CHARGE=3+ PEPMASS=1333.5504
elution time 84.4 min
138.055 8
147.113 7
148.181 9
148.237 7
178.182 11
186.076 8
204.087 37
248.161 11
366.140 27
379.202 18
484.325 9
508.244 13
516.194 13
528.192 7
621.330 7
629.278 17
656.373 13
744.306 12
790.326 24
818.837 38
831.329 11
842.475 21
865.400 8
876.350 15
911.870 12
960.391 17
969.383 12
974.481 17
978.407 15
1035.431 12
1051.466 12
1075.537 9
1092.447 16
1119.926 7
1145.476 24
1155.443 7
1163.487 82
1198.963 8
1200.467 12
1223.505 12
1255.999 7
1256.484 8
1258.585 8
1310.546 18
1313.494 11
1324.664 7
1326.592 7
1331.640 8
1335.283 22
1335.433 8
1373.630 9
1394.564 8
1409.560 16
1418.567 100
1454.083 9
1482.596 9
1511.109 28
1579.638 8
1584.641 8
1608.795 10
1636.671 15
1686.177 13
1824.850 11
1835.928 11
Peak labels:
  147.113 y1
  248.161 y2
  379.202 y3
  508.244 y4
  621.330 y5
  865.400 y7
  1051.466 y9
  1223.505 y11
  1310.546 y12
  1482.596 y14
  1579.638 y15
  790.326 y15(2+)
  1636.671 y16
  818.837 y16(2+)
  876.350 y17(2+)
  911.870 y18(2+)
  969.383 y19(2+)
  1119.926 y22(2+)
  1155.443 y23(2+)
  1198.963 y24(2+)
  1313.494 y26(2+)
  1418.567 y28(2+)
  1454.083 y29(2+)
  1511.109 y31(2+)
  1584.641 y32(2+)
  516.194 b5
  629.278 b6
  744.306 b7
  978.407 b9
  1035.431 b10
  1092.447 b11
  1163.487 b12
  1373.630 b14
  1409.560 y28-H2O(2+)
  960.391 b9-H2O
  1145.476 b12-H2O
Match: DAEEALDSFGGAPLDNSADDADADGPGDSGDGEDELEMTK 0.99
Mods: none; Mass error: +9.2 ppm; Order not shown by the fragments: D1-A5, P13-L14, D15-N16, D19-A21, G27-D28, G30-D31, G32-E33, D34-E35

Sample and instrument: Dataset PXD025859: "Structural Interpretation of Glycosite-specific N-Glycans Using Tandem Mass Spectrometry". Conditions of this sample: organism: Mus musculus; material: brain; treatment: hexosaminidase. Digestion enzyme: trypsin. The peptide ions were fragmented by HCD; the mass spectrometer was Orbitrap Fusion Lumos.